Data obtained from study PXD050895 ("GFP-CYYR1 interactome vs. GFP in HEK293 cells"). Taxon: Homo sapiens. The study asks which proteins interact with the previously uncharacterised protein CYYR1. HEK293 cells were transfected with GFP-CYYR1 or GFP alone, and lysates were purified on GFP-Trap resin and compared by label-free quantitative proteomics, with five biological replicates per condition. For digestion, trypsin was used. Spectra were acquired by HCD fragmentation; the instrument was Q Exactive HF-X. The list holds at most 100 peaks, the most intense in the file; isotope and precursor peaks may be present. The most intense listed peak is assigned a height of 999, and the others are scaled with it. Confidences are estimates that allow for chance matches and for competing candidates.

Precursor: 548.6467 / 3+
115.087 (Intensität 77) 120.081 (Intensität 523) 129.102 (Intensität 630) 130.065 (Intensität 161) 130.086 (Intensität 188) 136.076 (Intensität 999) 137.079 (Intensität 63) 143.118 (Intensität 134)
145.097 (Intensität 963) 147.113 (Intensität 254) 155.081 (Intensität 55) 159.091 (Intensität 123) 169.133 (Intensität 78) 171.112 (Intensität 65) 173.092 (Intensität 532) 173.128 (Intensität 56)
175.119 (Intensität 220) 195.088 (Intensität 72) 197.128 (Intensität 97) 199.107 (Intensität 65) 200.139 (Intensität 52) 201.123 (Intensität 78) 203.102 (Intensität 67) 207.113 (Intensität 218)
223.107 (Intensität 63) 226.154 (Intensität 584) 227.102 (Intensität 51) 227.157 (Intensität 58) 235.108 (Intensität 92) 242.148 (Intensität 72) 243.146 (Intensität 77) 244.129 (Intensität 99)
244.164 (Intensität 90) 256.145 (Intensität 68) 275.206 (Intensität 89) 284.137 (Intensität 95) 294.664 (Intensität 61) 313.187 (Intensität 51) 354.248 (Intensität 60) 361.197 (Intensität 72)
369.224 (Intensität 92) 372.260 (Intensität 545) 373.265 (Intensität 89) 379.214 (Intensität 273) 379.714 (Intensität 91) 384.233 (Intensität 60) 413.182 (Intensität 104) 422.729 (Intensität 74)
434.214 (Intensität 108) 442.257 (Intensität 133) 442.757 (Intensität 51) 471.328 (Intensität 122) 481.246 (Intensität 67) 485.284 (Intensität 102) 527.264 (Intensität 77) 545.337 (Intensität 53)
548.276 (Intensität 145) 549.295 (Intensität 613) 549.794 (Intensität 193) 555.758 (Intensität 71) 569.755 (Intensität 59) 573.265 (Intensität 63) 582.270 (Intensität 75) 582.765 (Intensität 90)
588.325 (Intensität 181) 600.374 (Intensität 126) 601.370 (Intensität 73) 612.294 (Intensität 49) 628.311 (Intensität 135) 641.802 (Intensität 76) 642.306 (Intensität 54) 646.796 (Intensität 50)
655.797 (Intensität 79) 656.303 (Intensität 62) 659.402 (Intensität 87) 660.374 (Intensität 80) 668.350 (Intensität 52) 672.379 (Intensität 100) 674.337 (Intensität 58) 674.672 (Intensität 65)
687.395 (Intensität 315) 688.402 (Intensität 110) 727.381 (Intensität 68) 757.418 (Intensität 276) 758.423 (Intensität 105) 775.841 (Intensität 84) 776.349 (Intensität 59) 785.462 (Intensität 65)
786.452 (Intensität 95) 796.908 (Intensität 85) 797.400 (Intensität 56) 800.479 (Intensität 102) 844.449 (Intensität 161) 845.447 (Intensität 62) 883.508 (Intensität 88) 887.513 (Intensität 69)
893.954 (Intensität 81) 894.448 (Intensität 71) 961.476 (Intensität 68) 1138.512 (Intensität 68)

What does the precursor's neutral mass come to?
By the relation M = (m/z − 1.00728) × 3, M is 1642.918 Da.

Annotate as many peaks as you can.
120.08 [b2-NH3++]; 175.12 [y1]; 200.14 [y3-NH3++]; 294.66 [b5++]; 379.21 [y6++]; 379.71 [y6++ isotope]; 384.23 [b3]; 422.73 [y7++]; 545.34 [y4]; 588.33 [b5]; 659.40 [a6]; 660.37 [y5]; 687.40 [b6]; 688.40 [b6 isotope]; 757.42 [y6]; 758.42 [y6 isotope]; 800.48 [b7]; 844.45 [y7]; 845.45 [y7 isotope]; 887.51 [b8]

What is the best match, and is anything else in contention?
RVQFGVLSPDELKR
How sure: very high
Probably co-isolated: TAAYGHFGRDSFPWEVPKK, 4+, precursor 549.03. Ions: 147.11 [y1]; 173.09 [b2]; 244.13 [b3]; 275.21 [y2]; 372.26 [y3]; 471.33 [y4]; 600.37 [y5]; 786.45 [y6]; 883.51 [y7]